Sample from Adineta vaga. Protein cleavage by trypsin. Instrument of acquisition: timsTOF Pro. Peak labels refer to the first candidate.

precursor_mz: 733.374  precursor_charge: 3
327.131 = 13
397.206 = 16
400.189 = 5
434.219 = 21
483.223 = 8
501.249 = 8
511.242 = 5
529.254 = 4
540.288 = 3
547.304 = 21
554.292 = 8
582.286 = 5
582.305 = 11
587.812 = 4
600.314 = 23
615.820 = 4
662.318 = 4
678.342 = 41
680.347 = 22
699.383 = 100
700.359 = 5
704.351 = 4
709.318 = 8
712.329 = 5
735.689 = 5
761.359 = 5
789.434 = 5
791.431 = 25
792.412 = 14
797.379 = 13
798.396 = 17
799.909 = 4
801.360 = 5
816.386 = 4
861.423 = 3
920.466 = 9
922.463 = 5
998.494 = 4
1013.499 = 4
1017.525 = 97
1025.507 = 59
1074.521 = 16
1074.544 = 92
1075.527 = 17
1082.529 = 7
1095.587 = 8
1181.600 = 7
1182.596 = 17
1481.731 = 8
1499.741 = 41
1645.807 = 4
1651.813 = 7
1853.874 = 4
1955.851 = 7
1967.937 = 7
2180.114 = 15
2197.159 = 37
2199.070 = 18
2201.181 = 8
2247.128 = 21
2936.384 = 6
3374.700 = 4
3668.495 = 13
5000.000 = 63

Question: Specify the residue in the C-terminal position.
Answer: Arginine (R)

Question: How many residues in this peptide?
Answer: Peptide length = 20 residues.

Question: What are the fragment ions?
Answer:
mz,ion
327.131,PGDG internal
397.206,GPEL internal
434.219,y3
483.223,PGDGVG internal
501.249,b4
547.304,y4
582.305,b5-H2O
600.314,b5
615.820,y11++
678.342,y5
699.383,b6
704.351,b14++
791.431,y6
799.909,y15++
920.466,y7
1017.525,y8
1025.507,b10
1074.544,y9
1181.600,b12
1481.731,y14-H2O
1499.741,y14
1651.813,b16

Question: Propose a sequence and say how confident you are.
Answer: YHVTVVPGDGVGPELMLC[+57.0215]VR
Estimated confidence: very strong

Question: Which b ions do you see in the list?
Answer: b4, b5, b6, b10, b12, b14 and b16.

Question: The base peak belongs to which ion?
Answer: At m/z 699.383: b6, corresponding to the first 6 residues (YHVTVV), charge 1+.

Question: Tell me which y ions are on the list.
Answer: y3, y4, y5, y6, y7, y8, y9, y11, y14 and y15.

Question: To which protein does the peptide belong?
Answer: Isocitrate dehydrogenase [NAD] subunit, mitochondrial (EDS130_LOCUS2880, A0A813Q5T1, Adineta ricciae), residues 44 to 63; number of other genes with the same peptide: 2.